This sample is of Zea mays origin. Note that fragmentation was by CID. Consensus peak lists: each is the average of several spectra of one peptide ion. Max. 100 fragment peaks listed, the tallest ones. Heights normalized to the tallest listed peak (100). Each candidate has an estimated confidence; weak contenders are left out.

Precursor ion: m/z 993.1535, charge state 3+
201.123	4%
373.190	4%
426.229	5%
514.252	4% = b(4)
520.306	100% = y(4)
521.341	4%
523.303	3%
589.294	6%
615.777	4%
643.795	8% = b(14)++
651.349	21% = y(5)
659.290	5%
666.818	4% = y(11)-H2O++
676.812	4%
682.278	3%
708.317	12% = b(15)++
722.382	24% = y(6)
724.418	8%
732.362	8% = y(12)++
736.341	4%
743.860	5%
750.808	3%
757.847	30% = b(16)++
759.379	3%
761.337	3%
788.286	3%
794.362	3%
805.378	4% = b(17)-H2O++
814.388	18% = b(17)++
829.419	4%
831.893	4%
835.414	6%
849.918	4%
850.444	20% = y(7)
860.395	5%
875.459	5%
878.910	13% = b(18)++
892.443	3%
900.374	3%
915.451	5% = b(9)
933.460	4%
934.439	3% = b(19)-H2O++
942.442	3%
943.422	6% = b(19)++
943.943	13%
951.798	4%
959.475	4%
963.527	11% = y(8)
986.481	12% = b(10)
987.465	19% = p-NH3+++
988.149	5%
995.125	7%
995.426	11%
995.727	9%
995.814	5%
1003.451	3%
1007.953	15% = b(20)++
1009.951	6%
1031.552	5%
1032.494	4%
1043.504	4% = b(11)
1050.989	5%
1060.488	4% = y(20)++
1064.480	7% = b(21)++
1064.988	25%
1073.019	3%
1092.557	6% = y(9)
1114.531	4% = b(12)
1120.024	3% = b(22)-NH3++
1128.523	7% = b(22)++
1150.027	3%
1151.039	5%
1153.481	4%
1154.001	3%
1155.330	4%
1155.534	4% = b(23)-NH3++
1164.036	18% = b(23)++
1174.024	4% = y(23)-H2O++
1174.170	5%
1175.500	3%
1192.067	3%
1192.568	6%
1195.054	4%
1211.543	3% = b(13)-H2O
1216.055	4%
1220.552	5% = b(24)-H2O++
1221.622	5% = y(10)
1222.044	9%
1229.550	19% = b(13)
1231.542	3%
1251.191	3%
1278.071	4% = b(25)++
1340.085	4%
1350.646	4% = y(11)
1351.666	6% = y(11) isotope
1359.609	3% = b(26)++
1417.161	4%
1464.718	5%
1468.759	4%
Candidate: LRDEVSSAGAGADGEVLEEELQAMPYLK (secure, 99%)
Formula: C127H205N33O47S
Backbone bonds with an ion: 20 of 27